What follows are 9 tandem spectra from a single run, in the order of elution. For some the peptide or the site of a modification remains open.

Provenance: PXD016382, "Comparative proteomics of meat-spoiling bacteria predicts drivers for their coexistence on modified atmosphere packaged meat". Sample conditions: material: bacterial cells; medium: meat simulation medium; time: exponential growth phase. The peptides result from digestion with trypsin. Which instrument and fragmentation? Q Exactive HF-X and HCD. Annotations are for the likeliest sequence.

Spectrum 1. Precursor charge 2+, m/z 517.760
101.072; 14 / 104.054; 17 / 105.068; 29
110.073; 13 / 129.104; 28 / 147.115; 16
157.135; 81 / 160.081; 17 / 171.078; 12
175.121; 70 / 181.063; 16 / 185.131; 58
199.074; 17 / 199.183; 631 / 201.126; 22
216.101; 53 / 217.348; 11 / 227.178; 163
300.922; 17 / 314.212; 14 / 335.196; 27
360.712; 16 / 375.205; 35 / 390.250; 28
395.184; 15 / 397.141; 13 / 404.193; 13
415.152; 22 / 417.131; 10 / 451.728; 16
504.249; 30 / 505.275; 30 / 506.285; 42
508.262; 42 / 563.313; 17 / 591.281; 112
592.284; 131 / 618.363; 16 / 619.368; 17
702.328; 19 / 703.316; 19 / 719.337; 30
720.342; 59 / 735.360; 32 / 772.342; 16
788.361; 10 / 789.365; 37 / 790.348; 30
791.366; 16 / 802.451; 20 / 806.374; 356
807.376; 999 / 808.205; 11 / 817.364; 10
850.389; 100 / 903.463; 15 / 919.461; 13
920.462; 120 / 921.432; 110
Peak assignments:
  147.115 y1 +K
  335.196 y3 +TS
  563.313 y5 +EV
  735.360 y7 +GD
  850.389 y8 +D
  921.432 y9 +A
  185.131 b2 +IA
  129.104 y1-H2O
  157.135 a2
Leading candidate: IADGDEVTSK
Estimated probability: 0.85
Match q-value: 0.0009

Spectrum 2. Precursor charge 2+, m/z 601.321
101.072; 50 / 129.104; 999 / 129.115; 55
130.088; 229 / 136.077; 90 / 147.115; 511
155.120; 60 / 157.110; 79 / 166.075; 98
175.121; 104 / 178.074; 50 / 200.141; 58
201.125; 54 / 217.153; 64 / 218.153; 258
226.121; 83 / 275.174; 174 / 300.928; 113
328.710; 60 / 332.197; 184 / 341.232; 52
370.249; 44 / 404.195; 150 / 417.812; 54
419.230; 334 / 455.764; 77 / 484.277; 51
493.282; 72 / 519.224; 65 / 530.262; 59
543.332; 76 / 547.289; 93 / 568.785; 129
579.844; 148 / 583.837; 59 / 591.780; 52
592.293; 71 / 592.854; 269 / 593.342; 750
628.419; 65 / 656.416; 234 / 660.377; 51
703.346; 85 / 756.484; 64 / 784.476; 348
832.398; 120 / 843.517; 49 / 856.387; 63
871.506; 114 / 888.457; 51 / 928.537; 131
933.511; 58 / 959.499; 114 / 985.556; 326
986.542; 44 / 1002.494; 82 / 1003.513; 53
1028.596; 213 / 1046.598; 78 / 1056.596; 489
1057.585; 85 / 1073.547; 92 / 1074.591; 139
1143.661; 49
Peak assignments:
  175.121 y1 +R
  404.195 y3 +ND
  519.224 y4 +N(+0.98)
  703.346 y6 +AI
  832.398 y7 +E
  1002.494 y9 +AV
  1073.547 y10 +A
  200.141 b2 +KA
  370.249 b4 +AV
  157.110 y1-H2O
  129.115 immonium R
Leading candidate: KAAVEAIN(+0.98)NDR
Estimated probability: 0.90
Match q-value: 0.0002

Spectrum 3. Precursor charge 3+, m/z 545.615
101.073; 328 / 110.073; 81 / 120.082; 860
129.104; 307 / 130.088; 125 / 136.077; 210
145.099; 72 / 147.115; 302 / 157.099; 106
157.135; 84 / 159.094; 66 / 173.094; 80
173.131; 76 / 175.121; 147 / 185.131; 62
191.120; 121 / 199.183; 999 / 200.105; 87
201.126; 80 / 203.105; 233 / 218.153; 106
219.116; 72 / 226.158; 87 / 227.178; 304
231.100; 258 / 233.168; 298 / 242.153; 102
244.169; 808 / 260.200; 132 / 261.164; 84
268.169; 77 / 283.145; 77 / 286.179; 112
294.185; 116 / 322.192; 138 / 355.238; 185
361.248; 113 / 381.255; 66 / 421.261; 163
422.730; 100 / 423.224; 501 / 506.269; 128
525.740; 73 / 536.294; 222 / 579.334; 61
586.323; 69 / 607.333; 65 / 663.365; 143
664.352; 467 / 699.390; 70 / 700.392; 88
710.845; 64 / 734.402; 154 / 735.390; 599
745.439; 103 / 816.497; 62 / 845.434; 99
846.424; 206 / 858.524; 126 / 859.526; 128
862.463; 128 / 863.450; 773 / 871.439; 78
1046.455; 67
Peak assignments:
  147.115 y1 +K
  294.185 y2 +F
  506.269 y4 +PN(+0.98)
  261.164 b2 +FL
  129.104 y1-H2O
  130.088 y1-NH3
  233.168 a2
  110.073 immonium H
  120.082 immonium F
Leading candidate: FLTATESEIHPN(+0.98)FK
Estimated probability: 0.15
Runners-up: IVSRNEM(+15.99)IDEDVAK, 0.10
More than one peptide fits the precursor and some of the fragments.

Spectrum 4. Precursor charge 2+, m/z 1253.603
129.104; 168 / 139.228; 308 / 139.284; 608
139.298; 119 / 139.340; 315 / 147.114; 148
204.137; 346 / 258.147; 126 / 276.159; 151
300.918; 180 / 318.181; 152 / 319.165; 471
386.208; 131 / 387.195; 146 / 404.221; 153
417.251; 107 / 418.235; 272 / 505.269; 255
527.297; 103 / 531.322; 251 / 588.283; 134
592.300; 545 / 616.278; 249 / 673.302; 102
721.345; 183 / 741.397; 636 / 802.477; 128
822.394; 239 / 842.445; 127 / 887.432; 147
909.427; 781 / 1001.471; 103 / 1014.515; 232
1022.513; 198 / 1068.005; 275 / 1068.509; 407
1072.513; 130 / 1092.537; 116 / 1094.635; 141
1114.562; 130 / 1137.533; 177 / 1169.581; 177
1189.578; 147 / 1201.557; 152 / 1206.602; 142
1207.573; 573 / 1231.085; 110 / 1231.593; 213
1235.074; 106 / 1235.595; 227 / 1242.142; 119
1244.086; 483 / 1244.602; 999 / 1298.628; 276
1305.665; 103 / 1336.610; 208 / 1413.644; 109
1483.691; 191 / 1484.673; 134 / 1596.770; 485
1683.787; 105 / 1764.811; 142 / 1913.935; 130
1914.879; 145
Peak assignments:
  147.114 y1 +K
  276.159 y2 +E
  404.221 y3 +Q
  505.269 y4 +T
  592.300 y5 +S
  721.345 y6 +E
  822.394 y7 +T
  909.427 y8 +S
  1022.513 y9 +I
  1169.581 y10 +F
  1298.628 y11 +E
  1413.644 y12 +D
  1764.811 y15 +TSY
  1068.005 y18^2 +RVD
  527.297 b5
  741.397 b7 +VD
  842.445 b8 +T
  1092.537 b10 +SY
  1207.573 b11 +D
  1336.610 b12 +E
  1483.691 b13 +F
  1596.770 b14 +I
  258.147 y2-H2O
  386.208 y3-H2O
  387.195 y3-NH3
  129.104 a2
  1244.086 precursor-H2O^2
  1068.509 y18^2 iso1
Leading candidate: GVVDRVDTSYDEFISTESTQEK selected as M+1
Estimated probability: 0.99
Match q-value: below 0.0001

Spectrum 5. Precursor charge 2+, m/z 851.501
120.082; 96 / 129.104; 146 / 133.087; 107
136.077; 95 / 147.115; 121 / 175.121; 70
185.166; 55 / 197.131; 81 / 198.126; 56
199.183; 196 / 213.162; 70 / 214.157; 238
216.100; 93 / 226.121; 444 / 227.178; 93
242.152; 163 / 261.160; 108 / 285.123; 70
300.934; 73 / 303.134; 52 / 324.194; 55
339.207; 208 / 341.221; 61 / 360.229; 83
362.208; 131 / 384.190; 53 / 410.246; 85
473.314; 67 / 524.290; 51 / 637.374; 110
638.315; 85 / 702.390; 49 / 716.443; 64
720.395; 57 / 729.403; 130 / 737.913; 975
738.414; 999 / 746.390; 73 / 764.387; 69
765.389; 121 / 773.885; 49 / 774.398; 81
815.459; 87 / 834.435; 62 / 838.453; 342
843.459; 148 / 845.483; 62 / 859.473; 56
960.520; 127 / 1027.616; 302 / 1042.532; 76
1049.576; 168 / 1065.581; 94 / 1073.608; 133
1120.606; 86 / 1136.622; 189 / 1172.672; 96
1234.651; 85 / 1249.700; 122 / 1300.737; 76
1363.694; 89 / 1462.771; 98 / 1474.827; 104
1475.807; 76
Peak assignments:
  147.115 y1 +K
  362.208 y3 +SQ
  838.453 y7
  1065.581 y9 +NL
  1136.622 y10 +A
  1249.700 y11 +I
  1474.827 y13 +PQ
  737.913 y13^2
  227.178 b2 +II
  129.104 y1-H2O
  524.290 y9-H2O^2
  729.403 y13-NH3^2
  199.183 a2
  339.207 internal-IPQ
  410.246 internal-PQIA
  637.374 internal-PQIANL
  738.414 y13^2 iso1
Leading candidate: IIPQIANLPHEISQK selected as M+1
Estimated probability: 0.99
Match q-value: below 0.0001

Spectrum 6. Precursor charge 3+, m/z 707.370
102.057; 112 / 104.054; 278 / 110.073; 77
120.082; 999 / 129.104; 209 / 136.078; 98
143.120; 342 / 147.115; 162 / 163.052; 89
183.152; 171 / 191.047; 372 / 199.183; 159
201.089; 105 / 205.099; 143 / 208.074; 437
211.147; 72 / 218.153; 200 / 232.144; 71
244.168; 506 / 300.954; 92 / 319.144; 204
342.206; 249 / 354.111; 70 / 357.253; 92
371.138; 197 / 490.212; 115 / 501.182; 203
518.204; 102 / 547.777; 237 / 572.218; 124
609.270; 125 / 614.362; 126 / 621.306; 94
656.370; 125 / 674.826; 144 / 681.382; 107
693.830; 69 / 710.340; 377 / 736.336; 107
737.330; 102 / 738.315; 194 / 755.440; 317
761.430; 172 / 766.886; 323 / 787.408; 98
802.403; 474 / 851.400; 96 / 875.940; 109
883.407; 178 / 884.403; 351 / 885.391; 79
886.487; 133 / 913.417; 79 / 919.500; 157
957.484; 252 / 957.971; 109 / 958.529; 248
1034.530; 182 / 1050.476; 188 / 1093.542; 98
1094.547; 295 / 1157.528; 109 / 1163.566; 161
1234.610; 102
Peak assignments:
  147.115 y1 +K
  244.168 y2 +P
  357.253 y3 +L
  614.362 y5 +EQ
  761.430 y6 +F
  919.500 y8 +GT
  1034.530 y9 +D
  1163.566 y10 +E
  1234.610 y11 +A
  656.370 b5
  755.440 b6 +V
  886.487 b7 +M
  129.104 y1-H2O
  143.120 a1
  342.206 internal-LEV
  102.057 immonium E
  104.054 immonium M
  120.082 immonium F
Leading candidate: (+57.02)-LKDLEVMAEDGTFEQLPK
Estimated probability: 0.40
Runners-up: LK(+57.02)DLEVMAEDGTFEQLPK, 0.15; LKD(+57.02)LEVMAEDGTFEQLPK, 0.05; LKDLE(+57.02)VMAEDGTFEQLPK, 0.05
Same sequence; the site is what is uncertain.

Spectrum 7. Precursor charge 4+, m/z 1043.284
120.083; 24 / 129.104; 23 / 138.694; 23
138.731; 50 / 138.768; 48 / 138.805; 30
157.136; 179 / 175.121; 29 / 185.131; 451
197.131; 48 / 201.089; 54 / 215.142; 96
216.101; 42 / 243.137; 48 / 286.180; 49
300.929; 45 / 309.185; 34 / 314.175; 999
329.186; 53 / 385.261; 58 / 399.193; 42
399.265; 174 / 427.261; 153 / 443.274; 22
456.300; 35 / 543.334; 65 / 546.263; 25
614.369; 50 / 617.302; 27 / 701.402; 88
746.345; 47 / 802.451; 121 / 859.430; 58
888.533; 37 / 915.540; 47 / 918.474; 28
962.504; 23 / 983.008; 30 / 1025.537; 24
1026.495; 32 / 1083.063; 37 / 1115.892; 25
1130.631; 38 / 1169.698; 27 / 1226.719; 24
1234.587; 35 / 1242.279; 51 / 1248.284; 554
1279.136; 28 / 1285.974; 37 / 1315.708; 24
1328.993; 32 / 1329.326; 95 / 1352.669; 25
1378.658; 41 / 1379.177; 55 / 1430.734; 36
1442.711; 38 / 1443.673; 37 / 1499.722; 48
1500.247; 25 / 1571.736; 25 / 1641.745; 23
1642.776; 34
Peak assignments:
  175.121 y1 +R
  385.261 y3 +PI
  456.300 y4 +A
  543.334 y5 +S
  614.369 y6 +A
  701.402 y7 +S
  802.451 y8 +T
  915.540 y9 +L
  1130.631 y11 +SQ
  1315.708 y13 +NA
  1430.734 y14 +D
  918.474 y17^2 +NYK
  983.008 y18^2 +E
  1083.063 y20^2 +TV
  1378.658 y25^2
  1442.711 y26^2 +K
  1248.284 y34^3
  1285.974 y35^3 +I
  1328.993 y36^3 +E
  1352.669 y37^3 +A
  185.131 b2 +IA
  314.175 b3 +E
  427.261 b4 +I
  1025.537 b10-H2O
  157.136 a2
  286.180 a3
  399.265 a4
  197.131 internal-LT-H2O
  201.089 internal-AE
  215.142 internal-LT
  216.101 internal-SQ
  243.137 internal-EI
  329.186 internal-KAE
  399.193 internal-PTAE
  546.263 internal-PTAEF
  617.302 internal-PTAEFA
  120.083 immonium F
  1329.326 y36^3 iso1
Leading candidate: IAEIPTAEFAEIKAEFEDTVENYKDNASQLTSASAPIR selected as M+1
Estimated probability: 0.99
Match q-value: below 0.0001

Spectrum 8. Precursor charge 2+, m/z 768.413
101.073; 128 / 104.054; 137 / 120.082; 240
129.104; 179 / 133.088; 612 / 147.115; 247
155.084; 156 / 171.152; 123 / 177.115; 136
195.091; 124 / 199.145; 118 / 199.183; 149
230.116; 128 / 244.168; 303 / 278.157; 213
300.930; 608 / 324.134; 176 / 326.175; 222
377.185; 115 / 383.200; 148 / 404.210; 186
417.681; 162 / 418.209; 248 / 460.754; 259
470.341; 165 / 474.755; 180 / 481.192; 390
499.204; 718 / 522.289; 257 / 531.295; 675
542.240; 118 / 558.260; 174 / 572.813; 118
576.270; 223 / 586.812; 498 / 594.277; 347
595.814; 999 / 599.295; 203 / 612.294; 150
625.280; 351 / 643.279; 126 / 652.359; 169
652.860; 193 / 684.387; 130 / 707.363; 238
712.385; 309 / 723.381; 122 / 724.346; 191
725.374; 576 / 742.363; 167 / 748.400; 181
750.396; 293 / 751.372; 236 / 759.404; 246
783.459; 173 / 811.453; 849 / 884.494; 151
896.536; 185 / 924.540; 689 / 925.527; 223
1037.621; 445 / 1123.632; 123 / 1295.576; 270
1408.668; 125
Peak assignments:
  499.204 y4
  612.294 y5 +L
  725.374 y6 +I
  599.295 b6
  712.385 b7 +L
  811.453 b8 +V
  924.540 b9 +I
  1037.621 b10 +L
  595.814 b11^2 +E(+23.96)
  652.359 b12^2 +L
  481.192 y4-H2O
  594.277 y5-H2O
  707.363 y6-H2O
  586.812 b11-H2O^2
  684.387 a7
  783.459 a8
  896.536 a9
  759.404 precursor-H2O^2
  101.073 immonium Q
  652.860 b12^2 iso1
Leading candidate: RGDAAQLVILELVD, carrying an aluminium ion in place of three protons (+23.958 Da) at an undetermined site
Estimated probability: 0.90

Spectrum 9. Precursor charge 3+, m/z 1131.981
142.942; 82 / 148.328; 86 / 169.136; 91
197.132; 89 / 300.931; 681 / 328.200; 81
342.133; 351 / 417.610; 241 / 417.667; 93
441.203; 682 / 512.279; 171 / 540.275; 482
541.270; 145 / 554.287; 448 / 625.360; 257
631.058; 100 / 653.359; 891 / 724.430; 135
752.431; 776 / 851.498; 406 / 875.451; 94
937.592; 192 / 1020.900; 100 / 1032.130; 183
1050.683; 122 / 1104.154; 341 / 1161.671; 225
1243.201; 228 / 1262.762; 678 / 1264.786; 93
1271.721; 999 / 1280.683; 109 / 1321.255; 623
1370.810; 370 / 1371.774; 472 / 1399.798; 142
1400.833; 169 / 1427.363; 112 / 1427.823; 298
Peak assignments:
  937.592 y8
  1050.683 y9 +L
  1262.762 y11 +PD
  1399.798 y12 +H
  1032.130 y18^2
  1104.154 y20^2 +GS
  1161.671 y21^2 +D
  1243.201 y22^2 +Y
  1271.721 y23^2 +G
  1321.255 y24^2 +V
  1370.810 y25^2 +V
  197.132 b2 +VP
  441.203 b4 +ED
  540.275 b5 +V
  653.359 b6 +I
  752.431 b7 +V
  851.498 b8 +V
  169.136 a2
  512.279 a5
  625.360 a6
  724.430 a7
  342.133 internal-PED
  554.287 internal-PEDVI
Leading candidate: VPEDVIVVGYDGSPIVQLLHPDLPTIIQPIR selected as M+1
Estimated probability: 0.90
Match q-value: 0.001